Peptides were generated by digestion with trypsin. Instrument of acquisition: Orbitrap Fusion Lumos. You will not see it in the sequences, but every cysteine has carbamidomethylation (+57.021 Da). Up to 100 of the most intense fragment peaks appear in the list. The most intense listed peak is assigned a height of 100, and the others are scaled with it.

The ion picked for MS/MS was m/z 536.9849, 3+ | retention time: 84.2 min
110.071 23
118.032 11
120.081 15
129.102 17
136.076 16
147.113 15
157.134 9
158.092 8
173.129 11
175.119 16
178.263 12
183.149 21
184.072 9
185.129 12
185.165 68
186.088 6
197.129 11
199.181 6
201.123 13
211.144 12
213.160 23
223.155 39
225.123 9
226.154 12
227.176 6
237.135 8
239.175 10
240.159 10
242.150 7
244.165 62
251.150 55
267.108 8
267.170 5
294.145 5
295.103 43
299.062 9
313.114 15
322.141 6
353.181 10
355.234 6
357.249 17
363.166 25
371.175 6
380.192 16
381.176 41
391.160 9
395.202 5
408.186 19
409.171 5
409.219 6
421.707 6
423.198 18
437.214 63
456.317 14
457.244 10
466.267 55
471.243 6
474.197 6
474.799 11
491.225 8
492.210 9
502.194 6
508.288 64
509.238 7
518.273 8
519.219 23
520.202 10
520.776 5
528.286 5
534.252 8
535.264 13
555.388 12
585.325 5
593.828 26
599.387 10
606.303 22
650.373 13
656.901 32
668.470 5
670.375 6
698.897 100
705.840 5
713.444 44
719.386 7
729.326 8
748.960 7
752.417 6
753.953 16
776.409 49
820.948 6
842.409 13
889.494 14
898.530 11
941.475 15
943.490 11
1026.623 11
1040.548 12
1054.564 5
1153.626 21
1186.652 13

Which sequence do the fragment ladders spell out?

Precursor neutral mass is 1607.933 Da (m/z 536.9849, charge state 3+).

Starting from water plus a proton (19.018), the y series reads from the C-terminus:
y1 147.113: +128.095 = K
y2 244.165: +97.052 = P
y3 357.249: +113.084 = L/I
y4 456.317: +99.068 = V
y5 555.388: +99.071 = V
y6 668.470: +113.082 = L/I
y8 898.530: +230.060 = a gap consistent with D + D
y9 1026.623: +128.093 = K
y10 1186.652: +160.029 = C(+57.02)
Whole peptide (MH+) minus the last y ion: 422.29 = a gap, left open

b ions: N-terminus first, starting mass one proton (1.007):
b2 213.160: +212.153 = a gap consistent with L/I + V
b? 941.475: +728.315 = a gap, left open
b? 1054.564: +113.089 = L/I
b? 1153.626: +99.062 = V

Joining the ladders at b 213.160 and y 1186.652: 210.14 = a gap consistent with L/I + P

Partial sequence: {212.153}{210.14}CK{230.060}LVVLPK. Any L could be I.

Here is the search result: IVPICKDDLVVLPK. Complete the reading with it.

IV accounts for the 212.153 gap (calc. 212.152).
PI accounts for the 210.14 gap (calc. 210.137).
DD accounts for the 230.060 gap (calc. 230.054).
Calculated mass 1607.932 Da; observed 1607.933 Da.

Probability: 0.99
Annotated peaks: 129.102 -> y1-H2O | 147.113 -> y1 | 185.165 -> a2 | 213.160 -> b2 | 226.154 -> y2-H2O | 244.165 -> y2 | 357.249 -> y3 | 371.175 -> int PIC | 456.317 -> y4 | 466.267 -> y12+++ | 471.243 -> b8++ | 555.388 -> y5 | 593.828 -> y10++ | 650.373 -> y11++ | 668.470 -> y6 | 698.897 -> y12++ | 729.326 -> int PICKDD | 898.530 -> y8 | 941.475 -> b8 | 1026.623 -> y9 | 1054.564 -> b9 | 1153.626 -> b10 | 1186.652 -> y10